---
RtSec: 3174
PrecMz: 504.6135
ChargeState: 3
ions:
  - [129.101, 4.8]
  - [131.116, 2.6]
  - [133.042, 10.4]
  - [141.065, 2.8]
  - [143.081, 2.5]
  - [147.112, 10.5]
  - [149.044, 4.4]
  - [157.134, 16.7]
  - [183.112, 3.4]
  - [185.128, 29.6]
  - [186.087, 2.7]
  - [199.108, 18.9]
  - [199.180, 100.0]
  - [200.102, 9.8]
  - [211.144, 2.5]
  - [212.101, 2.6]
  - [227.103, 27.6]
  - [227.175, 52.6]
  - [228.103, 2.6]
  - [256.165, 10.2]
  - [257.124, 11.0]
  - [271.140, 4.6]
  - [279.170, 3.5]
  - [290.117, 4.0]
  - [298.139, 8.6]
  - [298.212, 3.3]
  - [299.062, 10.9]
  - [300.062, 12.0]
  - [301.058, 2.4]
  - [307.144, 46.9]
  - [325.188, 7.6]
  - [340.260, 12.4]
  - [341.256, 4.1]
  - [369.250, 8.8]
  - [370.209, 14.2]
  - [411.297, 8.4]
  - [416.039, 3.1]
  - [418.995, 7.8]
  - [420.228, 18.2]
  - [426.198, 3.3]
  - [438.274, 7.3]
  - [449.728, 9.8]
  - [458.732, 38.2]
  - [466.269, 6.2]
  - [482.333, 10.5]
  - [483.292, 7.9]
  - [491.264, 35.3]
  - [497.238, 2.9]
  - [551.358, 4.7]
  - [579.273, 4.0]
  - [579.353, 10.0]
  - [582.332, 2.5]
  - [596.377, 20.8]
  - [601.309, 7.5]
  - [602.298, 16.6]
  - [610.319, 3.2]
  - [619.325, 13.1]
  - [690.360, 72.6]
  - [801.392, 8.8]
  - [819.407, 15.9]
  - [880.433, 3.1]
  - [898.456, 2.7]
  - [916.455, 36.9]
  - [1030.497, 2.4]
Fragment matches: 147.112 -> y1 | 307.144 -> y2 | 420.228 -> y3 | 491.264 -> y4 | 619.325 -> y5 | 690.360 -> y6 | 819.407 -> y7 | 916.455 -> y8 | 458.732 -> y8^2 | 1030.497 -> y9 | 227.175 -> b2 | 340.260 -> b3 | 411.297 -> b4 | 482.333 -> b5 | 596.377 -> b6 | 129.101 -> y1-H2O | 290.117 -> y2-NH3 | 602.298 -> y5-NH3 | 801.392 -> y7-H2O | 449.728 -> y8-H2O^2 | 579.353 -> b6-NH3 | 199.180 -> a2 | 143.081 -> internal AA | 157.134 -> internal LA-CO | 185.128 -> internal LA | 186.087 -> internal AN | 199.108 -> internal PE-CO | 200.102 -> internal AQ | 212.101 -> internal NP | 227.103 -> internal PE | 256.165 -> internal LAA | 257.124 -> internal AAN | 271.140 -> internal AQA | 298.139 -> internal PEA | 298.212 -> internal ILA | 369.250 -> internal ILAA | 370.209 -> internal LAAN | 426.198 -> internal PEAQ | 497.238 -> internal PEAQA | 610.319 -> internal PEAQAL | 133.042 -> imm(C(cam)) | 228.103 -> internal PE isotope
Call: LILAANPEAQALC(+57.02)K 99%
Modified residues: carbamidomethylation on C13
Theoretical neutral mass: 1510.8177 Da
Precursor error: +0.6 ppm
From protein: Galectin-3-binding protein (CANT1, A0A8C0RWJ2)
Location: 553-566
Protein's organism: Canis lupus

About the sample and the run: The sample was taken from Canis lupus familiaris. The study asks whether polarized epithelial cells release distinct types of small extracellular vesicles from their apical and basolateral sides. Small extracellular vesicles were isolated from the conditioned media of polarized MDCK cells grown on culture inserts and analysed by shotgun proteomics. Serum-free media cleared by stepwise centrifugation and 0.22 µm filtration; sEVs pelleted by ultracentrifugation (P100); TCA precipitation; DTT/iodoacetic acid; trypsin; SCX and C18 tip cleanup; EASY-nLC 1200 with Q Exactive Plus, data-dependent MS/MS. Sample conditions: strain: MDCK; material: small extracellular vesicles (100,000 g pellet) from conditioned medium; medium: culture medium without fetal bovine serum. The protease used was trypsin.